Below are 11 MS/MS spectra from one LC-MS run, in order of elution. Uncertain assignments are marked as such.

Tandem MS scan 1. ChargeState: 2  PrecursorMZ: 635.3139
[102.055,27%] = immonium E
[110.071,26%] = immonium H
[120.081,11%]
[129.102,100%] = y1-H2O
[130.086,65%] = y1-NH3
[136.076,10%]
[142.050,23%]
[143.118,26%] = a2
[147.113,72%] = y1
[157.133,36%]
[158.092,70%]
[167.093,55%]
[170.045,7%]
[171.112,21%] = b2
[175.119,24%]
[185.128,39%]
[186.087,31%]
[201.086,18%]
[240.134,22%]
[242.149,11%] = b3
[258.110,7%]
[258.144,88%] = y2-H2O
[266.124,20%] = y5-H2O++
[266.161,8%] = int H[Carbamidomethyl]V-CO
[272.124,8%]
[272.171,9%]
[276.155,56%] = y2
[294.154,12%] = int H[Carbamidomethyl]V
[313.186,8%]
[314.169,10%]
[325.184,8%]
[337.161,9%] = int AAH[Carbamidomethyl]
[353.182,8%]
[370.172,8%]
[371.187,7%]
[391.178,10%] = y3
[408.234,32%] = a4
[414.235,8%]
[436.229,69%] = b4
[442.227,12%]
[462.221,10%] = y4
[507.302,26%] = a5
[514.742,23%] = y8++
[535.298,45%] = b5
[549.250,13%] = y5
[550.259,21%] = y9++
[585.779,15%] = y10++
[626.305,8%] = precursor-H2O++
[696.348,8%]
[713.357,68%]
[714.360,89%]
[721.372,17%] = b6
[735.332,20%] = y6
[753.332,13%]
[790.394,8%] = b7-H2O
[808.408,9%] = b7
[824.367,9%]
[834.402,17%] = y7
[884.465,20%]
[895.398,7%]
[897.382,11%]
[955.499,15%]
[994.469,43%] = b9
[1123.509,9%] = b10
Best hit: VAAH[Carbamidomethyl]VWSADEK
How sure: 0.90

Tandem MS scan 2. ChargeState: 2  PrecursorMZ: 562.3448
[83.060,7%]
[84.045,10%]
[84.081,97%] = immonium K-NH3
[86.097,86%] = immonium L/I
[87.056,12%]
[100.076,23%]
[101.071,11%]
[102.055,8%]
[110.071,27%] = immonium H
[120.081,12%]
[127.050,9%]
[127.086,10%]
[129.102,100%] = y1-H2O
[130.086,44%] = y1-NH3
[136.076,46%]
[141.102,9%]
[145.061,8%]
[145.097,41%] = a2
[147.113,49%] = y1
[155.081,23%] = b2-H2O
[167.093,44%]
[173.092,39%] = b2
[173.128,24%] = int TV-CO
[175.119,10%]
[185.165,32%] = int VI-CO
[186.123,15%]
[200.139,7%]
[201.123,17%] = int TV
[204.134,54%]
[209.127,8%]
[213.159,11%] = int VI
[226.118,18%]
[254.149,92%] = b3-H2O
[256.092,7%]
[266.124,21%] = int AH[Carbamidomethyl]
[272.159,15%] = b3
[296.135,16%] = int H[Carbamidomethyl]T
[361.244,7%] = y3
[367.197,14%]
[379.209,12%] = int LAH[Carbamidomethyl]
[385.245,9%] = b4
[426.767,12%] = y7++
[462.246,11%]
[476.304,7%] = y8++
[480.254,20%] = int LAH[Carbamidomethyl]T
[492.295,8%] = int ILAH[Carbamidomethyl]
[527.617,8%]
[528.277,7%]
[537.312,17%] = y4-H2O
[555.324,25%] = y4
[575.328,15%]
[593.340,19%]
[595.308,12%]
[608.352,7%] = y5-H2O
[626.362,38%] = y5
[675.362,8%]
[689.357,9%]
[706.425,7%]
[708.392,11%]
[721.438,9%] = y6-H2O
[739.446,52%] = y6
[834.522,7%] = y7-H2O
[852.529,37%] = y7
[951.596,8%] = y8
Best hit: ATVILAH[Carbamidomethyl]TIK
How sure: 0.75
Close rivals: something unlisted, probability 0.25

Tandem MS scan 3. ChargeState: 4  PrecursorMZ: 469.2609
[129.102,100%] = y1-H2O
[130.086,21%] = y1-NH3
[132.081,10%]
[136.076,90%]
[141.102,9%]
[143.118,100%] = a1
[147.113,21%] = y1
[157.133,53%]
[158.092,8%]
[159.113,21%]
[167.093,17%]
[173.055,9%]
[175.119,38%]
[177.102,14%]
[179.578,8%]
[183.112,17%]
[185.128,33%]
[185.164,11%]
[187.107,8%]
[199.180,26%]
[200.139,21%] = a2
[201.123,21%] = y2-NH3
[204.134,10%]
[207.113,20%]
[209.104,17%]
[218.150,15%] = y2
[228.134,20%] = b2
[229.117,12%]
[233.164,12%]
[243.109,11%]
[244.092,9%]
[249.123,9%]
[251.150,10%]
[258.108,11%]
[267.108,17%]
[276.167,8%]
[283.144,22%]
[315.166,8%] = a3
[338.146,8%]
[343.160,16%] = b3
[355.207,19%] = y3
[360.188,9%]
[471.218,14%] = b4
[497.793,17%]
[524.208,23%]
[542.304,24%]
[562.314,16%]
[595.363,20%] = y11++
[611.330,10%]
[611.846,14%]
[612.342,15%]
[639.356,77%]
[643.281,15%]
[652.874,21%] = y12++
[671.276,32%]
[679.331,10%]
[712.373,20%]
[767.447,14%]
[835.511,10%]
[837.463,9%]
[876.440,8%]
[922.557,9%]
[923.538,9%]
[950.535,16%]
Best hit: [Carbamidomethyl]-LGDQVDGQRPLAVIHAK
How sure: 0.75
Close rivals: something unlisted, probability 0.25

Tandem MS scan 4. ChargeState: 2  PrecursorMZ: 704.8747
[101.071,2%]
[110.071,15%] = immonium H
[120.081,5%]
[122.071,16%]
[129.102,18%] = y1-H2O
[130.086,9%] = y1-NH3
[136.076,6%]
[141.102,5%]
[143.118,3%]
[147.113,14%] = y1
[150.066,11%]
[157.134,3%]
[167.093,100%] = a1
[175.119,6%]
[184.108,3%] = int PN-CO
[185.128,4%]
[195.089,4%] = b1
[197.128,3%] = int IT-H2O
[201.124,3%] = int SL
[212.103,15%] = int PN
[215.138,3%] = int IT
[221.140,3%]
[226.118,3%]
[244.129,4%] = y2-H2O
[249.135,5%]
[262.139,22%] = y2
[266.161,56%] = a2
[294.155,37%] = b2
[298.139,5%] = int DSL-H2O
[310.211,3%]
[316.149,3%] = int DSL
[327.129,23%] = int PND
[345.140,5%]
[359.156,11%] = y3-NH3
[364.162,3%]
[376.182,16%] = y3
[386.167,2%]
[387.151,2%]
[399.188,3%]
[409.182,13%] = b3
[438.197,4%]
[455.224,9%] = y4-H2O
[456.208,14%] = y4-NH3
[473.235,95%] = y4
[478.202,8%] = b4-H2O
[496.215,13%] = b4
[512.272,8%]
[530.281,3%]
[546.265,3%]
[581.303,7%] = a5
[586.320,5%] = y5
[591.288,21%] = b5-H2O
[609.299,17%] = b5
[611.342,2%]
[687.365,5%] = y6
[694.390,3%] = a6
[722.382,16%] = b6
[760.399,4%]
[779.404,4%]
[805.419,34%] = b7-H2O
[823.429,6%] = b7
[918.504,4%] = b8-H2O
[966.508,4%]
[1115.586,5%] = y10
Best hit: [Carbamidomethyl]-HVDSLITIPNDK
How sure: 0.85
Close rivals: H[Carbamidomethyl]VDSLITIPNDK, probability 0.05
Localization is not certain.

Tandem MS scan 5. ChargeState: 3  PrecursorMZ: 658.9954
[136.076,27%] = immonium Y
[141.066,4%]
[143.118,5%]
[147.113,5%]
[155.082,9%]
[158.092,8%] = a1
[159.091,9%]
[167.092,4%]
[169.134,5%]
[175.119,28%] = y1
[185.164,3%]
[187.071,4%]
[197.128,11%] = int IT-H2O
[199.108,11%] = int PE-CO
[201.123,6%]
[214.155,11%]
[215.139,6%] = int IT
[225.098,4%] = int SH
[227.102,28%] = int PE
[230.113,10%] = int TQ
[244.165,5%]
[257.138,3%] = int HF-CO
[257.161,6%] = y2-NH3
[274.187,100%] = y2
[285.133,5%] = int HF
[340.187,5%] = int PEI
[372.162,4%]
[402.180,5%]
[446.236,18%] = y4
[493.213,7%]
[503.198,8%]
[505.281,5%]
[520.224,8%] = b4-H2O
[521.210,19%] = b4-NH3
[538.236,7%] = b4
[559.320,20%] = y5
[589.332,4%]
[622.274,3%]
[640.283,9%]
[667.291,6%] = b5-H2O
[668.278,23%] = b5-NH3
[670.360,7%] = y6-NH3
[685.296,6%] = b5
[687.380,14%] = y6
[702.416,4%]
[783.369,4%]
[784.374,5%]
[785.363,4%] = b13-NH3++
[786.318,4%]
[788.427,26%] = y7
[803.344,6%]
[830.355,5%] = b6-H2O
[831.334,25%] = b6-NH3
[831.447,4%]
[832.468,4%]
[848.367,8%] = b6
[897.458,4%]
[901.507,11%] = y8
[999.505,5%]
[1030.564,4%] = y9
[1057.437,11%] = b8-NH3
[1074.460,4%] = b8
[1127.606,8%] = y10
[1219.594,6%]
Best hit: [Carbamidomethyl]-QQSHFYPEITQIGDVR
How sure: 0.45
Close rivals: QQSH[Carbamidomethyl]FYPEITQIGDVR, probability 0.25; something unlisted, probability 0.30
Localization is not certain.

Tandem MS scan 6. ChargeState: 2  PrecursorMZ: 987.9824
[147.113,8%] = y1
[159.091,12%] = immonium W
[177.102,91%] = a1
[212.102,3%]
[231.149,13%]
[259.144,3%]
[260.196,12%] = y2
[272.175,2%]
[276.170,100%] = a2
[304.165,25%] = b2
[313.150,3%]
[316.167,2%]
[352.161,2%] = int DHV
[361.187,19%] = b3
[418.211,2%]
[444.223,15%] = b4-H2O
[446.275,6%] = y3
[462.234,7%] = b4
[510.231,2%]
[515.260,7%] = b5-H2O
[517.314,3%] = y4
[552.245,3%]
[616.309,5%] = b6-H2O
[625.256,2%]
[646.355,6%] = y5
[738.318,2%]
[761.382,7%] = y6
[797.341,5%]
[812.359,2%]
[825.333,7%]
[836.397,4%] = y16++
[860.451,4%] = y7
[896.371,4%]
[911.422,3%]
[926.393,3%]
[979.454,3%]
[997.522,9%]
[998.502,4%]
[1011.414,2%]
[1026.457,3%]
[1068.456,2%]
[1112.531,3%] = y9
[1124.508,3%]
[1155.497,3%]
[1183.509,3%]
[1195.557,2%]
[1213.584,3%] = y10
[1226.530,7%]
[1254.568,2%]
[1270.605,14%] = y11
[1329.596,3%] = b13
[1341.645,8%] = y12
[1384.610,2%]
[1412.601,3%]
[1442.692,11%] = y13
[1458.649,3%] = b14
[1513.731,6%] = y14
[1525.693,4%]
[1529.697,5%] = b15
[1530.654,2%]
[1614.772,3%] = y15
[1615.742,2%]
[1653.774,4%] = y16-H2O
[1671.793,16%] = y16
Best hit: [Carbamidomethyl]-FVGTATAGTDHVDEAWLK
How sure: 0.65
Close rivals: something unlisted, probability 0.35

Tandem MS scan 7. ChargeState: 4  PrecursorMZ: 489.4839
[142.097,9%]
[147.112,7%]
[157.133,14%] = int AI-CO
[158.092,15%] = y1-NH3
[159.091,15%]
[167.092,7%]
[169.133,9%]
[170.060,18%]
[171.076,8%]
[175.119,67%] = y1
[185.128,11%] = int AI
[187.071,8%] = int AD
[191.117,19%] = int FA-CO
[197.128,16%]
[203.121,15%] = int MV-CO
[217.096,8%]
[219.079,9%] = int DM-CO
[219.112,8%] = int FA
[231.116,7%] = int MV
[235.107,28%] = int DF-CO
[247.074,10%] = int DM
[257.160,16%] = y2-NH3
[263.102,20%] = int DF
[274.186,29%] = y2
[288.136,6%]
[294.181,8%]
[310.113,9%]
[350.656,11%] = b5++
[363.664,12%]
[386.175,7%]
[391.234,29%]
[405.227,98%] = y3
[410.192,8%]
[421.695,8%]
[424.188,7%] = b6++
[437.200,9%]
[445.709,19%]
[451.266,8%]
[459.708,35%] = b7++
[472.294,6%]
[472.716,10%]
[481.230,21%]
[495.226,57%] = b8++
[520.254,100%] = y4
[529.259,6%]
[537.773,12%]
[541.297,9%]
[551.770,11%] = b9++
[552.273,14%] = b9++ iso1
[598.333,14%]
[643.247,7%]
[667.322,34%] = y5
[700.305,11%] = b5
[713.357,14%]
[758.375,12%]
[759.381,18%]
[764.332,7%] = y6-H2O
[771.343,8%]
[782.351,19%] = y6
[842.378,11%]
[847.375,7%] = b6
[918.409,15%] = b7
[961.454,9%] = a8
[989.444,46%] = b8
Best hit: [Carbamidomethyl]-FKDHDFAAIADFDMVR
How sure: 0.60
Close rivals: FKDH[Carbamidomethyl]DFAAIADFDMVR, probability 0.10; something unlisted, probability 0.30
Localization is not certain.

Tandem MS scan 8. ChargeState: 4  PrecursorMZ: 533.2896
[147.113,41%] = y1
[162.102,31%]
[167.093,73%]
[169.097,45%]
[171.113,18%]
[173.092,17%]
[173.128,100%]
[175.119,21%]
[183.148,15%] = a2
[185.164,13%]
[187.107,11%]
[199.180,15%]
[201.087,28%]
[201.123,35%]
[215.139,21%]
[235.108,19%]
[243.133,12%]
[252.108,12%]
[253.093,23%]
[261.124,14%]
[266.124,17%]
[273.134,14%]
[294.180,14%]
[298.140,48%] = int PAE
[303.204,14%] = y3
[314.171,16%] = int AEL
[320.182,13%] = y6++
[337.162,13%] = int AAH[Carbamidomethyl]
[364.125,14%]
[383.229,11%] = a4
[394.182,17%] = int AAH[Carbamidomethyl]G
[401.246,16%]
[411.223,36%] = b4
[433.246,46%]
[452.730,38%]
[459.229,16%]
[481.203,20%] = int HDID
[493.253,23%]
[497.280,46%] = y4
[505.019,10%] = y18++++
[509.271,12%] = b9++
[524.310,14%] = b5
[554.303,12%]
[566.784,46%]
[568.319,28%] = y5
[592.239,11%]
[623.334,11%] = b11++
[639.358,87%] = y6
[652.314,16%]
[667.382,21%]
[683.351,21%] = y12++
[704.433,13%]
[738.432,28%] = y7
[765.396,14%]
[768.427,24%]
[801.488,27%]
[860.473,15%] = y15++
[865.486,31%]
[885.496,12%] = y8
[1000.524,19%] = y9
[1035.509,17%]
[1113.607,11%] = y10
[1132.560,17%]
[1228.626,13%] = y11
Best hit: IPAELIQHDIDFVAAH[Carbamidomethyl]GVK
How sure: 0.70
Close rivals: something unlisted, probability 0.30

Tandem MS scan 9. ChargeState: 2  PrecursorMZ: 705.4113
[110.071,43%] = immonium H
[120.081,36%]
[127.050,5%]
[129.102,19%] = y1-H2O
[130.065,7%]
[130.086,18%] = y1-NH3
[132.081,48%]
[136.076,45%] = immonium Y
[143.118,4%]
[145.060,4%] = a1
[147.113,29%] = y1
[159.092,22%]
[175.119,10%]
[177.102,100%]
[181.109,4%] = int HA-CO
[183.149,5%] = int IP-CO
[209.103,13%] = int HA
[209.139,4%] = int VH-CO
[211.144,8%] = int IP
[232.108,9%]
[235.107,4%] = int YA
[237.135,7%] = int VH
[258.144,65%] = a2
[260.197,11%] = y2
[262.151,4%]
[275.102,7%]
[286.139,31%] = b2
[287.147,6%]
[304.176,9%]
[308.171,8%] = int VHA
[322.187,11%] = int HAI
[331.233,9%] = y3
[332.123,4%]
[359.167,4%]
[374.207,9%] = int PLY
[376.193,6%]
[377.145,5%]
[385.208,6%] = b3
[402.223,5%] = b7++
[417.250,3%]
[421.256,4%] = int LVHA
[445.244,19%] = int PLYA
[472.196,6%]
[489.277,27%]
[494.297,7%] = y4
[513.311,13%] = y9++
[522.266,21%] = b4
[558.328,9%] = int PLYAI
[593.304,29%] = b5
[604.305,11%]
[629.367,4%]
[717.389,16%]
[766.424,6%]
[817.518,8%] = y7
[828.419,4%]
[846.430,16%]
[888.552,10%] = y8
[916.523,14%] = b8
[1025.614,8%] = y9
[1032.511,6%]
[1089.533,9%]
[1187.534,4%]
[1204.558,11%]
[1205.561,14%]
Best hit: [Carbamidomethyl]-DLVHAIPLYAIK
How sure: 0.55
Close rivals: D[Carbamidomethyl]LVHAIPLYAIK, probability 0.10; something unlisted, probability 0.35
Localization is not certain.

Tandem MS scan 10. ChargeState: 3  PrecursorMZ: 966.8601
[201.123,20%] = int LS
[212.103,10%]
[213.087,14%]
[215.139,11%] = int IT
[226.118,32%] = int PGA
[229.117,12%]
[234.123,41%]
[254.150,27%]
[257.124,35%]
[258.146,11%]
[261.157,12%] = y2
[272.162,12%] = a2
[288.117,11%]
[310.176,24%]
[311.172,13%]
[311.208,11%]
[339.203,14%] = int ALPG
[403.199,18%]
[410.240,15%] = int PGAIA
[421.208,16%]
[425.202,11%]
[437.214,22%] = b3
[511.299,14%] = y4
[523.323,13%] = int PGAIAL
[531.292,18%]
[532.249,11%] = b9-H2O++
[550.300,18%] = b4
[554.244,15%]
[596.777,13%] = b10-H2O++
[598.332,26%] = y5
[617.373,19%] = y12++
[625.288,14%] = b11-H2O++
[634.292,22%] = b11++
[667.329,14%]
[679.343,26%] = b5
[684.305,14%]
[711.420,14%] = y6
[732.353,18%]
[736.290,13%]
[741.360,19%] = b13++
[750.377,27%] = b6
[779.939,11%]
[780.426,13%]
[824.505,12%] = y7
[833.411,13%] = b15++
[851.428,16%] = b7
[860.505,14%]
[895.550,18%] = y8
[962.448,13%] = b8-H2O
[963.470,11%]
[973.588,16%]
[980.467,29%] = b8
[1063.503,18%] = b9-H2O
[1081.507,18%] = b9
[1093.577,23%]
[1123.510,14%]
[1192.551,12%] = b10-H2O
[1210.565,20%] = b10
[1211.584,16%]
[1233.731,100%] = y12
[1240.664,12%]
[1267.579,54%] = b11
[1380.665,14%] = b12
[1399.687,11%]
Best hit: [Carbamidomethyl]-LEHIEATETEGITALPGAIALLSHLNK
How sure: 0.50
Close rivals: LEH[Carbamidomethyl]IEATETEGITALPGAIALLSHLNK, probability 0.20; something unlisted, probability 0.30
Localization is not certain.

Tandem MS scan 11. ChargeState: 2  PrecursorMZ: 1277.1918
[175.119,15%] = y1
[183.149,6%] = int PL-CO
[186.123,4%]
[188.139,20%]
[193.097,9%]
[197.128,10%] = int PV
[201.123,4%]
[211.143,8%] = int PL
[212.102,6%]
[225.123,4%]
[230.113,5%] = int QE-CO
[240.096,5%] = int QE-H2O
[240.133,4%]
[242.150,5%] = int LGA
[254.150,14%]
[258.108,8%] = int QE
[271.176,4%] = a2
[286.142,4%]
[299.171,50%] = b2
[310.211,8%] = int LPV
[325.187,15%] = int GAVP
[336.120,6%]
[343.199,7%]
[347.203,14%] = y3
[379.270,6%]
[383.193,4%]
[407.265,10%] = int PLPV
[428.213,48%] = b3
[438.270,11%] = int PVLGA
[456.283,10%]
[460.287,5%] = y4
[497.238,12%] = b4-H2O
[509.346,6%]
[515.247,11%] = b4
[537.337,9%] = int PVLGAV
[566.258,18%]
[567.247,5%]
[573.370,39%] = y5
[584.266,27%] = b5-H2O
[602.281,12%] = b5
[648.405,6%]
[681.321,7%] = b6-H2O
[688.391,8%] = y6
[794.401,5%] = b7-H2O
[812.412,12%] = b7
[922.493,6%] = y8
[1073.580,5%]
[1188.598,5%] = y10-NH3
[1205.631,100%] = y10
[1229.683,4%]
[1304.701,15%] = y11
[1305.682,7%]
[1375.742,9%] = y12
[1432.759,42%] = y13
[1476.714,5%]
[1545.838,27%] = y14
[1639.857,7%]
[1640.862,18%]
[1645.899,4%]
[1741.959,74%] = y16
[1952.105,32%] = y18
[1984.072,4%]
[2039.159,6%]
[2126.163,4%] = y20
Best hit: [Carbamidomethyl]-LQESSPLPVLGAVPWSFDLIATR
How sure: 0.75
Close rivals: something unlisted, probability 0.25

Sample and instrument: The material is from Escherichia coli. The digestion used trypsin. Precursors were fragmented using HCD; instrument: Q Exactive.